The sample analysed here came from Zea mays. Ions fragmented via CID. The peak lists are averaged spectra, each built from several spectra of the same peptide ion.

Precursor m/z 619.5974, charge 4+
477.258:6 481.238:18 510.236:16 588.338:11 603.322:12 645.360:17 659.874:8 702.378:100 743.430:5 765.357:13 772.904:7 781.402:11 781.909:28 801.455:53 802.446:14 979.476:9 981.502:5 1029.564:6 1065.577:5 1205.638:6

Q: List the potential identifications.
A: RHTDPGTITLLLQDLVGGLQATR (0.99)

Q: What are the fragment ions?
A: [(481.238, "b(9)-H2O 2+"), (510.236, "b(4)"), (588.338, "y(5)"), (603.322, "b(11) 2+"), (645.360, "y(6)"), (659.874, "b(12) 2+"), (702.378, "y(7)"), (765.357, "b(7)"), (772.904, "b(14)-NH3 2+"), (781.402, "b(14) 2+"), (801.455, "y(8)"), (802.446, "y(8) M+1"), (979.476, "b(9)"), (1029.564, "y(10)"), (1205.638, "b(11)")]

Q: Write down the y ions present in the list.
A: y5, y6, y7, y8 and y10.